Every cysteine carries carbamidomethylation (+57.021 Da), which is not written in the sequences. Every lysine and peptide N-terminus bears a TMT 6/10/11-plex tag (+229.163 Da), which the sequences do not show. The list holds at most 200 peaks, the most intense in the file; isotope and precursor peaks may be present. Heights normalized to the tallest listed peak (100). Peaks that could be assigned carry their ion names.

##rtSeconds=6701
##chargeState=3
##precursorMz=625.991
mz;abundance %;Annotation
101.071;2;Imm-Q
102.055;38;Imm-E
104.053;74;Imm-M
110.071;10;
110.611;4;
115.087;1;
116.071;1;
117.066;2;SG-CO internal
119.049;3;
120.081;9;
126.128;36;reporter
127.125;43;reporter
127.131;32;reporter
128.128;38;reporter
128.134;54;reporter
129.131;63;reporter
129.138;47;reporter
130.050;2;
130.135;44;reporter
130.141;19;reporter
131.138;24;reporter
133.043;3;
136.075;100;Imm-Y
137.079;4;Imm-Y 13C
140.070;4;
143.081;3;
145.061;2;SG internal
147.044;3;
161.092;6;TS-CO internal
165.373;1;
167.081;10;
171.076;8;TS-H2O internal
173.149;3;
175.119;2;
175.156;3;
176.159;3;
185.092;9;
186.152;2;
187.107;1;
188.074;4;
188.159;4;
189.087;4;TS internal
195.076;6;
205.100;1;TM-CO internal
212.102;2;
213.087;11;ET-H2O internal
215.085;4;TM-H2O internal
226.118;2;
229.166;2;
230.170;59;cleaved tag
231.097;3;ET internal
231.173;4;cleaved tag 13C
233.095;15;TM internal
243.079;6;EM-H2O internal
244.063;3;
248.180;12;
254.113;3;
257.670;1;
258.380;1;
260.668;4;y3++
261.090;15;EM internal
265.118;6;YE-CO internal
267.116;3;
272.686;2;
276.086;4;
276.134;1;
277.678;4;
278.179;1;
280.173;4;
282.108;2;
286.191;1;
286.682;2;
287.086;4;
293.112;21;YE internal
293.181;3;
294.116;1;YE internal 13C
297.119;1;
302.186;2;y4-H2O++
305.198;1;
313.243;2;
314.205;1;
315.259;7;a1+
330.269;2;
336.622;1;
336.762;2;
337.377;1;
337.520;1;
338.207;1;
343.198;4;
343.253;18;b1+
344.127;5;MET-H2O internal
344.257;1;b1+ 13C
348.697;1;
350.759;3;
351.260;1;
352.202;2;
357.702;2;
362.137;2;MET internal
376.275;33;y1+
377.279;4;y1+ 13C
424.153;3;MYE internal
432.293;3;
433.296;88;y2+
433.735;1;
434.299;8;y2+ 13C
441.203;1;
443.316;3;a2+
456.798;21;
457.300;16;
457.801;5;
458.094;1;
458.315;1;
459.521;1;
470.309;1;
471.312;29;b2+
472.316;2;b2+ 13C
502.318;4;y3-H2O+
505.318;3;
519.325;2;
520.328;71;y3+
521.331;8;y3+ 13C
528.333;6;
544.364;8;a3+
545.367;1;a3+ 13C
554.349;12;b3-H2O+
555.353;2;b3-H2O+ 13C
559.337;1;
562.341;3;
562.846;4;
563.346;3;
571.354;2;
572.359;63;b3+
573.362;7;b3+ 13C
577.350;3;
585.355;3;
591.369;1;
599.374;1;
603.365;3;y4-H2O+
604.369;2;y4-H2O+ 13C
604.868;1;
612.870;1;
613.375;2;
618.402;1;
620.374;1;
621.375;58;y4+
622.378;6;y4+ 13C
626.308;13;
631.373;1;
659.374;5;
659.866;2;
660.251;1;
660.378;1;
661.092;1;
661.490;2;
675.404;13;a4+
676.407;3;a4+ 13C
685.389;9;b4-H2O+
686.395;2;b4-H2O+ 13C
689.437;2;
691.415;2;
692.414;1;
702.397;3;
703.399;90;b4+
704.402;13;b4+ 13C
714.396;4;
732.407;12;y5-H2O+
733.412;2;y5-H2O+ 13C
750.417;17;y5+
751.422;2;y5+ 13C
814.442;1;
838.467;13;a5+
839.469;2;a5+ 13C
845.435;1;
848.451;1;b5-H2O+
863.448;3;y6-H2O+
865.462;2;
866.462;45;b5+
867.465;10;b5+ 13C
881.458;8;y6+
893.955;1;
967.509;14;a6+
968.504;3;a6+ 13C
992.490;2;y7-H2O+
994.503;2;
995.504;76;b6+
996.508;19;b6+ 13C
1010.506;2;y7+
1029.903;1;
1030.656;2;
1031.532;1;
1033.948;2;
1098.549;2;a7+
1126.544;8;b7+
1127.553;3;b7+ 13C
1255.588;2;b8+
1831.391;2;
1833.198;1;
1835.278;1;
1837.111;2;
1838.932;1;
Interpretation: LQTMYEMETSGK
P(correct): 0.99
Other contenders: none
PTMs: only the fixed ones; Explained intensity: 83%; Backbone bonds with an ion: 11 of 11; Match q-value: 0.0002; Protein match: Mitochondrial ornithine transporter 1 (Slc25a15, Q9WVD5); Residues: 134-145; Protein's organism: Mus musculus; Precursor neutral mass: 1874.951 Da; Order not fixed by the main ion series: none

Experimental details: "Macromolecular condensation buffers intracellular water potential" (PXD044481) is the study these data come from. This sample is of Mus musculus origin. Primary mouse lung fibroblasts were adapted for two weeks to different temperatures and medium osmolarities to study proteome and phosphoproteome adaptation to changes in water potential. Ten samples (five conditions in duplicate) were TMT-labelled, pooled and fractionated. Recorded for this sample: material: primary lung fibroblasts; tmt channels: control, hypoosmotic, hyperosmotic, low temperature, high temperature (duplicates) mixed in one run. Proteins were digested with trypsin. Recorded with HCD fragmentation (instrument: Q Exactive).